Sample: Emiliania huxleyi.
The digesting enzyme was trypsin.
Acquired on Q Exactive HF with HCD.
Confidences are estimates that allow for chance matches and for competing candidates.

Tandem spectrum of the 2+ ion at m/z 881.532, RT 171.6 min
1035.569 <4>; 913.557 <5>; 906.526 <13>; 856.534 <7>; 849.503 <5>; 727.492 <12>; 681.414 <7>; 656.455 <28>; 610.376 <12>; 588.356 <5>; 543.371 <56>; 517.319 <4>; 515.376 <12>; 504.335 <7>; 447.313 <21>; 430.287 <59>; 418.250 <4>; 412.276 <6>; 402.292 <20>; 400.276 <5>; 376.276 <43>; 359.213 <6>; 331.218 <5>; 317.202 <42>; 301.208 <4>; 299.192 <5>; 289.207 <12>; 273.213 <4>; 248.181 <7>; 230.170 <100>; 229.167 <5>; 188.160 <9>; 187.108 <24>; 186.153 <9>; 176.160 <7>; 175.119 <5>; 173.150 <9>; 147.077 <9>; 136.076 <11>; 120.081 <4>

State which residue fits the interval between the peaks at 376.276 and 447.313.
The gap equals 71.037 and corresponds to alanine (A), which has a residue mass of 71.037.

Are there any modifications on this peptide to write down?
Yes, the peptide has a TMT 6/10/11-plex tag on the N-terminus and a TMT 6/10/11-plex tag on K13.

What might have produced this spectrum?
1) [TMT6plex]-SLLLAEGPAAYAK[TMT6plex] (confident, 99%)

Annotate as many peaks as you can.
m/z 230.170: cleaved tag
m/z 430.287: b2
m/z 543.371: b3
m/z 376.276: y1
m/z 317.202: b1
m/z 656.455: b4
m/z 447.313: y2
m/z 402.292: a2
m/z 906.526: y7
m/z 610.376: y3
m/z 289.207: a1
m/z 727.492: b5
m/z 515.376: a3
m/z 136.076: imm Y
m/z 856.534: b6
m/z 681.414: y4
m/z 412.276: b2-H2O
m/z 849.503: y6
m/z 913.557: b7
m/z 1035.569: y8

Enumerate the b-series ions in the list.
b1, b2, b3, b4, b5, b6 and b7.

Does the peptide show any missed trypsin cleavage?
No site was missed.

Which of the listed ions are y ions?
y1, y2, y3, y4, y6, y7 and y8.